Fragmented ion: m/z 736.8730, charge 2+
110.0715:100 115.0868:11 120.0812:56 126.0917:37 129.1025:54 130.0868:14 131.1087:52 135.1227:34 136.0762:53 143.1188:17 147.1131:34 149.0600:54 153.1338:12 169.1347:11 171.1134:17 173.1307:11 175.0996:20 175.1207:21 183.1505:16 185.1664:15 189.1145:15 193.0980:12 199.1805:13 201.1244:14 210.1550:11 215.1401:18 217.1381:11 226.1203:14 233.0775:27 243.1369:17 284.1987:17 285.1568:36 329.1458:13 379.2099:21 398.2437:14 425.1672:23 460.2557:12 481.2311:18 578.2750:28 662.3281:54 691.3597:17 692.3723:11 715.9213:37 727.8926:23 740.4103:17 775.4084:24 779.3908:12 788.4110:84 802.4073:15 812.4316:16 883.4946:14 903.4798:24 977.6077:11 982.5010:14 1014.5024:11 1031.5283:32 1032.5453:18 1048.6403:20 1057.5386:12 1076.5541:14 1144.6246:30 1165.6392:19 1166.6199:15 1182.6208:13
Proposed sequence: NK[+86.0004]LQQLPADFGR
Estimated confidence: 90%
Not ruled out: -
Chemical formula: C64H101N19O21 | Precursor error: -7.1 ppm | Explained intensity: 20% | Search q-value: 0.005 | Protein match: Leucine-rich repeat-containing protein 59 (Lrrc59, Q922Q8)
Explained peaks:
immonium F: 120.0812
y1+: 175.1207
b2+: 329.1458
y3+: 379.2099
y6+: 662.3281
y7+: 775.4084
y8+: 903.4798
y9-NH3+: 1014.5024
y9+: 1031.5283
b9-H2O+: 1076.5541
y10+: 1144.6246

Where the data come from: The sample comes from Mus musculus. The digesting enzyme was trypsin. Data were collected with HCD fragmentation on Orbitrap Exploris 480.